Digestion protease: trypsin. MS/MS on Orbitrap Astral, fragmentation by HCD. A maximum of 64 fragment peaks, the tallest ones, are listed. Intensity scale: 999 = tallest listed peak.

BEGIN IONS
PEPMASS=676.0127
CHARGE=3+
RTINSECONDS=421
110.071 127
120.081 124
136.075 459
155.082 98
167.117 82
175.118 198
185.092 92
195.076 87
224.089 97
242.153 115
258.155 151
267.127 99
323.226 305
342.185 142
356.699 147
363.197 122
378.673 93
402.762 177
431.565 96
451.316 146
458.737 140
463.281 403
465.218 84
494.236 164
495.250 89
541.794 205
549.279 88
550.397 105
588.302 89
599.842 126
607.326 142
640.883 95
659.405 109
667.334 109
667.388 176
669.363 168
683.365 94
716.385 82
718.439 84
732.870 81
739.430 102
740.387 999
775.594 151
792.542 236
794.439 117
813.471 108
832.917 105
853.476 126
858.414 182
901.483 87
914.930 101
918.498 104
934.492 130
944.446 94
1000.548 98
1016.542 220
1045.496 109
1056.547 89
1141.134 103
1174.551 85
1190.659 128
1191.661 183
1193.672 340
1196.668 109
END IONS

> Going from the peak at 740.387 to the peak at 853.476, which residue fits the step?
Difference 113.089, in line with leucine or isoleucine (L/I) (residue mass 113.084).

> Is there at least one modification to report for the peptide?
Yes, namely a TMTpro tag on the N-terminus.

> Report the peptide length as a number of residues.
Its length is 16 residues.

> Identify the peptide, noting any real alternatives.
1. (tmtpro)-SAYGGLQTSSYLMSTR - 99%

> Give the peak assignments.
136.075: Y immonium, 175.118: y1, 258.155: y2-H2O, 363.197: y3, 463.281: b2, 494.236: y4, 607.326: y5, 683.365: b4, 740.387: b5, 853.476: b6, 944.446: y8, 1045.496: y9

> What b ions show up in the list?
b2, b4, b5 and b6.

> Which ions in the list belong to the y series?
y1, y3, y4, y5, y8 and y9.

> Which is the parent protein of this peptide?
Neurofilament light polypeptide (NEFL, P07196), residues 422 to 437.

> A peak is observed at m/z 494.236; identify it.
The ion y4 gives the peak at m/z 494.236; it corresponds to the last 4 residues (MSTR), charge 1+.